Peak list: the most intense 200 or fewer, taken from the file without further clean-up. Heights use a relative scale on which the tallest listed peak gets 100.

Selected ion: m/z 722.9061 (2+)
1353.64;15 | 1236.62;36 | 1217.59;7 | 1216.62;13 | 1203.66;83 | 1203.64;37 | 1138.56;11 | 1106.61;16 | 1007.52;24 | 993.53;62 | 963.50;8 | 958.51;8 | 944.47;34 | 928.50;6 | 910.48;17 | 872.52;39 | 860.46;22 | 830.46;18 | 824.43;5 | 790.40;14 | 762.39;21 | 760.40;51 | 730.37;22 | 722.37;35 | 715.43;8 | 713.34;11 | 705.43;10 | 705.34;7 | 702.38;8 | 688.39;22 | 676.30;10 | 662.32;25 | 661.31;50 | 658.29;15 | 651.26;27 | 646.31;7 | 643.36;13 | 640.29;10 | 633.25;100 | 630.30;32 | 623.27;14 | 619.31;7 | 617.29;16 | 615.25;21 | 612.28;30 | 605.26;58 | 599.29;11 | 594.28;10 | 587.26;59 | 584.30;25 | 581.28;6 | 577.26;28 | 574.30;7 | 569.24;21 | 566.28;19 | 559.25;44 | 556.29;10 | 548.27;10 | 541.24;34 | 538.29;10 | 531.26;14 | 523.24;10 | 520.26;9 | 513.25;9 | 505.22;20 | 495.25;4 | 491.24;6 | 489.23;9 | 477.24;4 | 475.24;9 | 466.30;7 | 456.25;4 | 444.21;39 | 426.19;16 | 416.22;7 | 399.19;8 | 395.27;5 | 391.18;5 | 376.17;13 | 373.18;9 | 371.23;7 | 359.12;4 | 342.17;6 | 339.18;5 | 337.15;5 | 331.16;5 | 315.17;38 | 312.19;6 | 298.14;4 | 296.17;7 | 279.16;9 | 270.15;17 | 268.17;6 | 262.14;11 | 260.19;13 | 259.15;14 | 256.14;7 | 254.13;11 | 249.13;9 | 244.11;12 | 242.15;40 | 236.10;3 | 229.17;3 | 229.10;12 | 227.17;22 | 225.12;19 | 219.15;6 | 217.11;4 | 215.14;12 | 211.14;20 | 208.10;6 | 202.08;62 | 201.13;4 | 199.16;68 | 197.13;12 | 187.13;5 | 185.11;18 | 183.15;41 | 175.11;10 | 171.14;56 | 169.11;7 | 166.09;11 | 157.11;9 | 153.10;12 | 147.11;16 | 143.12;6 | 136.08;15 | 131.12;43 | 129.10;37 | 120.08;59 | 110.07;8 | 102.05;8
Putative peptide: LQPIYDQLVDIK - 0.90
Chemical formula: C67H109N15O20
Precursor error: +0.2 ppm
Explained intensity: 15%
Cleavages seen: 7 of 11
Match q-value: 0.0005
Measured neutral mass: 1443.798 Da
Fragment assignments: {"129.10": "y1-H2O+", "136.08": "imm. Y", "147.11": "y1+", "225.12": "b2-NH3+", "242.15": "b2+", "260.19": "y2+", "702.38": "a6+", "713.34": "b6-NH3+", "715.43": "y6+", "730.37": "b6+", "830.46": "y7+", "993.53": "y8+", "1106.61": "y9+", "1203.66": "y10+"}

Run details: Digestion of the proteins employed trypsin.